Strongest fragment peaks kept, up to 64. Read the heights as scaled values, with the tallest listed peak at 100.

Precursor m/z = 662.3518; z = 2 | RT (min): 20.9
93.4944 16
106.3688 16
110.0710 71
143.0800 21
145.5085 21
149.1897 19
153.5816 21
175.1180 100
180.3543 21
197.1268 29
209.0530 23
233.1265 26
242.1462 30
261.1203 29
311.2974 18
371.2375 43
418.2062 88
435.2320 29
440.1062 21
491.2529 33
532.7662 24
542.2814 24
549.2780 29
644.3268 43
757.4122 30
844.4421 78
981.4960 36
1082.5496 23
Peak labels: 175.1180 y1, 371.2375 y3, 644.3268 y6, 757.4122 y7, 844.4421 y8, 981.4960 y9, 491.2529 y9^2, 1082.5496 y10, 143.0800 b2, 242.1462 b3, 532.7662 y10-18^2, 549.2780 b6-18, 197.1268 internal-PV, 110.0710 immonium H
Candidate: AAVTHSLGSEPVR
Confidence: very high, 99%
Precursor error: -3.9 ppm
Explained intensity: 61%
Neutral mass: 1322.689 Da
Stretches of unproven order: G8-E10, P11-V12

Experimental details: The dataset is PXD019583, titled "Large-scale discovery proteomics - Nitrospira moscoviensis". Species sampled: Nitrospira moscoviensis. Sample details: run type: fraction series; strain: M-1; genome: NZ_CP011801.1; material: cells; medium: NOB mineral salts medium with nitrite; setting: membrane bioreactor, steady state; extract: soluble protein fraction, high pH reversed-phase fractionated; fraction: high pH fraction 3. Protein cleavage by trypsin. The mass spectrometer was Q Exactive.